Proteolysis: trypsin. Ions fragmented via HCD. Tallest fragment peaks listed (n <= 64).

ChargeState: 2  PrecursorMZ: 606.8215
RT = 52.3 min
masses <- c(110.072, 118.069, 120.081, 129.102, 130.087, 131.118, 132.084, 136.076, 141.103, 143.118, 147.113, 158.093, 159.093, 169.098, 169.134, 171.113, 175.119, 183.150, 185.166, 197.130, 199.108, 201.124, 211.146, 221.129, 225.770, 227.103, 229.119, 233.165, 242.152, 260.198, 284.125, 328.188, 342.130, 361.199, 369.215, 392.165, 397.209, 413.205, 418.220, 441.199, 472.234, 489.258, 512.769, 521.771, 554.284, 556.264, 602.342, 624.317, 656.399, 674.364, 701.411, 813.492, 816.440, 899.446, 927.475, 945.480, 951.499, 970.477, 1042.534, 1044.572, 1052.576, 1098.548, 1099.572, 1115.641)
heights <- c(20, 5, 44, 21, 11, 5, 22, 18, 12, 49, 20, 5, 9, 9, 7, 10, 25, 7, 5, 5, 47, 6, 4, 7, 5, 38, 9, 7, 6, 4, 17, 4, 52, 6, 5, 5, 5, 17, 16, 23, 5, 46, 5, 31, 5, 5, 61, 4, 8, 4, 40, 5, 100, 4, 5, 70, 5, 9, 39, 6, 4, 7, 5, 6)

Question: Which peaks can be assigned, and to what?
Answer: [(143.118, "a2"), (158.093, "y1-NH3"), (159.093, "immonium W"), (171.113, "b2"), (175.119, "y1"), (183.150, "internal-LP-CO"), (199.108, "internal-PE-CO"), (211.146, "internal-LP"), (227.103, "internal-PE"), (242.152, "internal-IAG"), (328.188, "internal-DVI"), (342.130, "internal-PED"), (361.199, "y2"), (369.215, "a4"), (397.209, "b4"), (418.220, "y3"), (441.199, "internal-PEDV"), (472.234, "y4-NH3"), (489.258, "y4"), (512.769, "y9-H2O^2+"), (521.771, "y9^2+"), (554.284, "internal-PEDVI"), (602.342, "y5"), (701.411, "y6"), (816.440, "y7"), (927.475, "y8-H2O"), (945.480, "y8"), (1042.534, "y9")]

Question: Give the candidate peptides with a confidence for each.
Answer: GLPEDVIAGWR
Conf.: 0.99

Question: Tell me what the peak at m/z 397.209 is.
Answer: At m/z 397.209: b4, corresponding to the first 4 residues (GLPE), charge 1+.

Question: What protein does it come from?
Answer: GST N-terminal domain-containing protein (LOC123149683, A0A3B6RG17), residues 248 to 258 (other genes whose proteins hold it: 3).

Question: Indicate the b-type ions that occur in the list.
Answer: b2 and b4.